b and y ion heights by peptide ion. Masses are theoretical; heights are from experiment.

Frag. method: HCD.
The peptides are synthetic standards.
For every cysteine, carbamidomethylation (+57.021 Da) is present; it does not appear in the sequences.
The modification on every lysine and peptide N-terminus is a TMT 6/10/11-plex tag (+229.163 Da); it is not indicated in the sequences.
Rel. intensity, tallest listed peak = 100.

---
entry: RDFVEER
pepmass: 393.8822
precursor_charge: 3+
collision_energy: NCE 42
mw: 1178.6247
ions:
  - {mz: 175.119, intensity: 100, ion: "y1"}
  - {mz: 251.153, intensity: 100, ion: "b2^2"}
  - {mz: 304.162, intensity: 76, ion: "y2"}
  - {mz: 433.204, intensity: 46, ion: "y3"}
  - {mz: 193.639, intensity: 31, ion: "b1^2"}
  - {mz: 324.687, intensity: 24, ion: "b3^2"}
  - {mz: 532.273, intensity: 17, ion: "y4"}
  - {mz: 438.742, intensity: 12, ion: "b5^2"}
  - {mz: 374.221, intensity: 11, ion: "b4^2"}
  - {mz: 679.341, intensity: 11, ion: "y5"}
  - {mz: 794.368, intensity: 7, ion: "y6"}
  - {mz: 386.271, intensity: 4, ion: "b1"}
  - {mz: 648.367, intensity: 4, ion: "b3"}
  - {mz: 501.298, intensity: 3, ion: "b2"}
  - {mz: 747.435, intensity: 1, ion: "b4"}

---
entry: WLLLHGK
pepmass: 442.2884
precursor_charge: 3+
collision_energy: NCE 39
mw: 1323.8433
ions:
  - {mz: 433.297, intensity: 100, ion: "y2"}
  - {mz: 529.334, intensity: 59, ion: "b2"}
  - {mz: 285.682, intensity: 50, ion: "y3^2"}
  - {mz: 642.418, intensity: 45, ion: "b3"}
  - {mz: 416.250, intensity: 31, ion: "b1"}
  - {mz: 570.356, intensity: 23, ion: "y3"}
  - {mz: 376.276, intensity: 11, ion: "y1"}
  - {mz: 755.502, intensity: 11, ion: "b4"}
  - {mz: 683.440, intensity: 3, ion: "y4"}
  - {mz: 342.224, intensity: 2, ion: "y4^2"}

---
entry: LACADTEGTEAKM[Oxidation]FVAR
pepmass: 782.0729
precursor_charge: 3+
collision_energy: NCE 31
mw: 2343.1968
ions:
  - {mz: 792.916, intensity: 100, ion: "y12^2"}
  - {mz: 1001.482, intensity: 67, ion: "y16^2"}
  - {mz: 175.119, intensity: 33, ion: "y1"}
  - {mz: 343.254, intensity: 33, ion: "b1"}
  - {mz: 677.871, intensity: 33, ion: "y10^2"}

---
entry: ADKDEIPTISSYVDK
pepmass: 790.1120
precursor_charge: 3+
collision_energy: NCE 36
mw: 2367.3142
ions:
  - {mz: 509.284, intensity: 100, ion: "b5^2"}
  - {mz: 565.827, intensity: 60, ion: "b6^2"}
  - {mz: 376.276, intensity: 55, ion: "y1"}
  - {mz: 927.498, intensity: 47, ion: "y6"}
  - {mz: 444.763, intensity: 45, ion: "b4^2"}
  - {mz: 1238.683, intensity: 34, ion: "y9"}
  - {mz: 664.877, intensity: 33, ion: "b8^2"}
  - {mz: 491.303, intensity: 30, ion: "y2"}
  - {mz: 590.371, intensity: 29, ion: "y3"}
  - {mz: 1017.562, intensity: 26, ion: "b5"}
  - {mz: 1130.646, intensity: 24, ion: "b6"}
  - {mz: 840.466, intensity: 23, ion: "y5"}
  - {mz: 753.434, intensity: 18, ion: "y4"}
  - {mz: 614.353, intensity: 14, ion: "b7^2"}
  - {mz: 416.234, intensity: 12, ion: "b2"}
  - {mz: 721.419, intensity: 12, ion: "b9^2"}
  - {mz: 888.519, intensity: 11, ion: "b4"}
  - {mz: 1040.583, intensity: 11, ion: "y7"}
  - {mz: 764.935, intensity: 9, ion: "b10^2"}
  - {mz: 1141.630, intensity: 8, ion: "y8"}
  - {mz: 808.451, intensity: 5, ion: "b11^2"}
  - {mz: 997.030, intensity: 4, ion: "b14^2"}
  - {mz: 301.207, intensity: 3, ion: "b1"}
  - {mz: 619.845, intensity: 3, ion: "y9^2"}
  - {mz: 977.051, intensity: 3, ion: "y13^2"}
  - {mz: 1328.746, intensity: 3, ion: "b8"}
  - {mz: 1351.767, intensity: 3, ion: "y10"}
  - {mz: 1480.810, intensity: 3, ion: "y11"}
  - {mz: 387.250, intensity: 2, ion: "b3^2"}
  - {mz: 889.982, intensity: 2, ion: "b12^2"}
  - {mz: 939.517, intensity: 2, ion: "b13^2"}
  - {mz: 1034.564, intensity: 1, ion: "y14^2"}
  - {mz: 1441.830, intensity: 1, ion: "b9"}

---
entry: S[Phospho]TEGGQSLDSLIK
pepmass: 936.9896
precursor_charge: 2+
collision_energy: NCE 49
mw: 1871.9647
ions:
  - {mz: 376.276, intensity: 100, ion: "y1"}
  - {mz: 489.360, intensity: 27, ion: "y2"}
  - {mz: 689.476, intensity: 12, ion: "y4"}
  - {mz: 397.169, intensity: 11, ion: "b1"}
  - {mz: 602.444, intensity: 6, ion: "y3"}
  - {mz: 627.259, intensity: 4, ion: "b3"}

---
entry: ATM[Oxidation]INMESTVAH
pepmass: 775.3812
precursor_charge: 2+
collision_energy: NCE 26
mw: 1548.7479
ions:
  - {mz: 156.077, intensity: 100, ion: "y1"}
  - {mz: 227.114, intensity: 64, ion: "y2"}
  - {mz: 1394.686, intensity: 34, ion: "b11"}
  - {mz: 1323.649, intensity: 22, ion: "b10"}
  - {mz: 1224.580, intensity: 16, ion: "b9"}
  - {mz: 1036.500, intensity: 14, ion: "b7"}
  - {mz: 326.182, intensity: 11, ion: "y3"}
  - {mz: 514.262, intensity: 9, ion: "y5"}
  - {mz: 907.458, intensity: 8, ion: "b6"}
  - {mz: 1123.532, intensity: 7, ion: "b8"}
  - {mz: 549.290, intensity: 5, ion: "b3"}
  - {mz: 301.207, intensity: 3, ion: "b1"}

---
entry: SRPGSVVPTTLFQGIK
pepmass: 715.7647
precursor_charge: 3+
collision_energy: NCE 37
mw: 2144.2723
ions:
  - {mz: 546.381, intensity: 100, ion: "y3"}
  - {mz: 376.276, intensity: 70, ion: "y1"}
  - {mz: 606.351, intensity: 66, ion: "b10^2"}
  - {mz: 674.440, intensity: 48, ion: "y4"}
  - {mz: 821.508, intensity: 43, ion: "y5"}
  - {mz: 662.893, intensity: 41, ion: "b11^2"}
  - {mz: 456.777, intensity: 32, ion: "b7^2"}
  - {mz: 912.546, intensity: 28, ion: "b7"}
  - {mz: 555.827, intensity: 27, ion: "b9^2"}
  - {mz: 489.360, intensity: 20, ion: "y2"}
  - {mz: 716.442, intensity: 17, ion: "y11^2"}
  - {mz: 407.243, intensity: 16, ion: "b6^2"}
  - {mz: 736.427, intensity: 15, ion: "b12^2"}
  - {mz: 505.303, intensity: 14, ion: "b8^2"}
  - {mz: 800.456, intensity: 12, ion: "b13^2"}
  - {mz: 813.478, intensity: 11, ion: "b6"}
  - {mz: 934.592, intensity: 9, ion: "y6"}
  - {mz: 1211.695, intensity: 8, ion: "b10"}
  - {mz: 1233.740, intensity: 7, ion: "y9"}
  - {mz: 357.708, intensity: 6, ion: "b5^2"}
  - {mz: 828.967, intensity: 6, ion: "b14^2"}
  - {mz: 1035.640, intensity: 6, ion: "y7"}
  - {mz: 1324.779, intensity: 6, ion: "b11"}
  - {mz: 473.303, intensity: 5, ion: "b2"}
  - {mz: 714.410, intensity: 3, ion: "b5"}
  - {mz: 1110.647, intensity: 3, ion: "b9"}
  - {mz: 1136.688, intensity: 3, ion: "y8"}
  - {mz: 1471.847, intensity: 3, ion: "b12"}
  - {mz: 617.374, intensity: 2, ion: "y9^2"}
  - {mz: 627.378, intensity: 2, ion: "b4"}
  - {mz: 237.155, intensity: 1, ion: "b2^2"}
  - {mz: 245.184, intensity: 1, ion: "y2^2"}
  - {mz: 317.202, intensity: 1, ion: "b1"}
  - {mz: 337.724, intensity: 1, ion: "y4^2"}
  - {mz: 411.258, intensity: 1, ion: "y5^2"}

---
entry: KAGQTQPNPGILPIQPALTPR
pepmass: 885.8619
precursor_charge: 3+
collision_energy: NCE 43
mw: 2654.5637
ions:
  - {mz: 536.829, intensity: 100, ion: "b6^2"}
  - {mz: 992.589, intensity: 96, ion: "y9"}
  - {mz: 642.377, intensity: 52, ion: "b8^2"}
  - {mz: 654.393, intensity: 49, ion: "y6"}
  - {mz: 422.276, intensity: 46, ion: "b4^2"}
  - {mz: 472.800, intensity: 45, ion: "b5^2"}
  - {mz: 587.428, intensity: 40, ion: "b1"}
  - {mz: 843.545, intensity: 31, ion: "b4"}
  - {mz: 1072.651, intensity: 30, ion: "b6"}
  - {mz: 272.172, intensity: 27, ion: "y2"}
  - {mz: 1105.673, intensity: 27, ion: "y10"}
  - {mz: 1372.831, intensity: 25, ion: "y13"}
  - {mz: 175.119, intensity: 21, ion: "y1"}
  - {mz: 944.593, intensity: 17, ion: "b5"}
  - {mz: 358.247, intensity: 13, ion: "b3^2"}
  - {mz: 658.465, intensity: 13, ion: "b2"}
  - {mz: 715.487, intensity: 11, ion: "b3"}
  - {mz: 782.452, intensity: 11, ion: "y7"}
  - {mz: 719.414, intensity: 9, ion: "b10^2"}
  - {mz: 895.536, intensity: 9, ion: "y8"}
  - {mz: 373.219, intensity: 7, ion: "y3"}
  - {mz: 1218.757, intensity: 7, ion: "y11"}
  - {mz: 1283.747, intensity: 7, ion: "b8"}
  - {mz: 557.341, intensity: 6, ion: "y5"}
  - {mz: 1275.778, intensity: 6, ion: "y12"}
  - {mz: 294.218, intensity: 5, ion: "b1^2"}
  - {mz: 486.303, intensity: 5, ion: "y4"}
  - {mz: 585.356, intensity: 5, ion: "b7^2"}
  - {mz: 1583.927, intensity: 5, ion: "y15"}
  - {mz: 329.736, intensity: 4, ion: "b2^2"}

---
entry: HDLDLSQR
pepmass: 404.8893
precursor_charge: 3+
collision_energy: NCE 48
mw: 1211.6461
ions:
  - {mz: 367.229, intensity: 100, ion: "b1"}
  - {mz: 482.256, intensity: 98, ion: "b2"}
  - {mz: 184.118, intensity: 80, ion: "b1^2"}
  - {mz: 175.119, intensity: 69, ion: "y1"}
  - {mz: 390.210, intensity: 39, ion: "y3"}
  - {mz: 241.632, intensity: 23, ion: "b2^2"}
  - {mz: 503.294, intensity: 22, ion: "y4"}
  - {mz: 303.178, intensity: 11, ion: "y2"}
  - {mz: 618.321, intensity: 7, ion: "y5"}
  - {mz: 710.367, intensity: 4, ion: "b4"}
  - {mz: 595.340, intensity: 2, ion: "b3"}
  - {mz: 298.174, intensity: 1, ion: "b3^2"}
  - {mz: 355.687, intensity: 1, ion: "b4^2"}